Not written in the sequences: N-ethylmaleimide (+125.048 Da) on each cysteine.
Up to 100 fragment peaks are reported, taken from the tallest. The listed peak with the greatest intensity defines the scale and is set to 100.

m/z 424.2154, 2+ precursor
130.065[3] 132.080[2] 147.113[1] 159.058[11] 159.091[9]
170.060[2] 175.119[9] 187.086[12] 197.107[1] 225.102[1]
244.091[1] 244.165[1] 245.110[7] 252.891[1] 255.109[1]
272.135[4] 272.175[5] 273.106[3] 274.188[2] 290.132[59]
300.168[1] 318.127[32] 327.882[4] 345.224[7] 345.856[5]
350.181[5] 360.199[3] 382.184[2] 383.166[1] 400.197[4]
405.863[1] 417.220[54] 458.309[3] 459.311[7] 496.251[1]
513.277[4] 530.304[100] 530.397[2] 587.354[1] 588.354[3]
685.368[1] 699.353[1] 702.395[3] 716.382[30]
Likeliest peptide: MWIGANR - high
Modifications: none | Molecular formula: C37H58N12O9S | Calculated mass: 846.4170 Da | Matched intensity: 78% | Bond coverage: 5 of 6 | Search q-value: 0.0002 | Neutral mass: 846.416 Da | Order not shown by the fragments: A5-N6
Interpreted peaks:
ion	m/z
immonium W	159.09
y1	175.12
y2-NH3	272.14
int. WI-CO	272.18
a2	290.13
int. WI	300.17
b2	318.13
y6-NH3++	350.18
y3	360.20
y4-NH3	400.20
y4	417.22
y5-NH3	513.28
y5	530.30
y6-NH3	699.35
y6	716.38

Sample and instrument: Species in the dataset: Yarrowia lipolytica and Rhodotorula toruloides. Recorded for this sample: strain: IFO0880; material: cells; method: label-free data-dependent acquisition, Orbitrap Fusion Lumos. Digestion enzyme: trypsin. Fragmentation was done with HCD.